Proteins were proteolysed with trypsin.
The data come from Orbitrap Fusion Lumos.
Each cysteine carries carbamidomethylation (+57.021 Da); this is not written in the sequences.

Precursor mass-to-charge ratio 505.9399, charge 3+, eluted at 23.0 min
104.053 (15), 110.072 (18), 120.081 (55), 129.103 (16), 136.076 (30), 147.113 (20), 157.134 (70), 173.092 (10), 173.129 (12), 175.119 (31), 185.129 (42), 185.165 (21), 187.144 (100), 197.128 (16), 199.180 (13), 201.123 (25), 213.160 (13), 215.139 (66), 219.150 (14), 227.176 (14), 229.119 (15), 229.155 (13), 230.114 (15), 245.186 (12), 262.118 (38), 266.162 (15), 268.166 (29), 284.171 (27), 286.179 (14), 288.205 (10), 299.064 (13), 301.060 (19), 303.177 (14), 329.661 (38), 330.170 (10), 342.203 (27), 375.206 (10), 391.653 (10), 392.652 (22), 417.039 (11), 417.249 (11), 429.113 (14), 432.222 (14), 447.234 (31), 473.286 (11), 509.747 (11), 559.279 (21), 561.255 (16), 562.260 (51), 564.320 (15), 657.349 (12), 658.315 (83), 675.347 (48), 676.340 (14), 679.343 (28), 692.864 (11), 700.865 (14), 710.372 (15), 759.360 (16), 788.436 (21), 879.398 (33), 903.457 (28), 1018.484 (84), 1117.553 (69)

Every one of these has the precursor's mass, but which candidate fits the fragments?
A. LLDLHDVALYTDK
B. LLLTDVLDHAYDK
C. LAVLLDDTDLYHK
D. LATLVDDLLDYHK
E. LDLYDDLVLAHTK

Option: D; peptide: LATLVDDLLDYHK. b and y ions matched to peaks: 4 for A, 2 for B, 5 for C, 13 for D and 3 for E.

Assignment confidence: 99%
Ions assigned:
immonium H: 110.072
y1-H2O: 129.103
immonium Y: 136.076
y1: 147.113
a2: 157.134
AT internal: 173.092
b2: 185.129
LV-CO internal: 185.165
TL-CO internal: 187.144
TL-H2O internal: 197.128
LL-CO internal: 199.180
DL-CO internal: 201.123
LV internal: 213.160
TL internal: 215.139
LL internal: 227.176
DL internal: 229.119
y2-H2O: 266.162
b3-H2O: 268.166
y2: 284.171
b3: 286.179
y5-NH3^2+: 329.661
DLL internal: 342.203
y3: 447.234
y8^2+: 509.747
y9^2+: 559.279
y4: 562.260
y11-H2O^2+: 657.349
y5-NH3: 658.315
y5: 675.347
b12-H2O^2+: 676.340
y12-H2O^2+: 692.864
b7-H2O: 710.372
y6: 788.436
y7: 903.457
y8: 1018.484
y9: 1117.553